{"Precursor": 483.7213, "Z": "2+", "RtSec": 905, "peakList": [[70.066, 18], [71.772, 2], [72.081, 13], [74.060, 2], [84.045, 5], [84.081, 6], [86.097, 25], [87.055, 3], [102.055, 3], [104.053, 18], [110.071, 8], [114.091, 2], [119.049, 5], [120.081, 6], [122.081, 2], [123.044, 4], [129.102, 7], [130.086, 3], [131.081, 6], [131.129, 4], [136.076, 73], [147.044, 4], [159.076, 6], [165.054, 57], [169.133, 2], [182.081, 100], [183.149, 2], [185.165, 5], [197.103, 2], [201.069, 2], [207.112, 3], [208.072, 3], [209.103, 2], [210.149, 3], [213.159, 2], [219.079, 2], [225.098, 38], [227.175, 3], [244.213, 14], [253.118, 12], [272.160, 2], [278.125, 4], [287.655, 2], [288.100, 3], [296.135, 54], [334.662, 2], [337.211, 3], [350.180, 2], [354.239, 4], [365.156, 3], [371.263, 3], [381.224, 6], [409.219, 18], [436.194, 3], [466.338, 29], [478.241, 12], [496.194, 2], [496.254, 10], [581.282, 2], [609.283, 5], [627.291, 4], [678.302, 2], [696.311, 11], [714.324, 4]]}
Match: SHAISMSAY (confidence 99%)
Formula: C41H63N11O14S
From protein: Exocyst complex component 4 (EXOC4, Q96A65)
Position in protein: 448-456
Residues whose order the peaks leave open: S1-H2
Fragment matches:
  182.08 y1
  136.08 immonium Y
  296.14 b3
  225.10 b2
  86.10 immonium L/I
  104.05 immonium M
  409.22 b4
  253.12 y2
  478.24 b5-H2O
  696.31 b7-H2O
  496.25 b5
  110.07 immonium H
  159.08 int SA
  131.08 int SA-CO
  381.22 a4
  609.28 b6-H2O
  714.32 b7
  278.13 b3-H2O
  627.29 b6
  209.10 int HA
  197.10 a2
  219.08 int SM
  201.07 int SM-H2O
  272.16 int AIS

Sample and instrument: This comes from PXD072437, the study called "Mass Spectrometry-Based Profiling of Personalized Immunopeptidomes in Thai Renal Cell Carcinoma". Taxon: Homo sapiens. Sample conditions: material: kidney tumour tissue; clinical group: renal cell carcinoma; extract: HLA class I immunopeptides (W6/32 immunoprecipitation); fraction: 1. Data were acquired on peptides that had not been treated with a protease. The measurements were made on Q Exactive HF.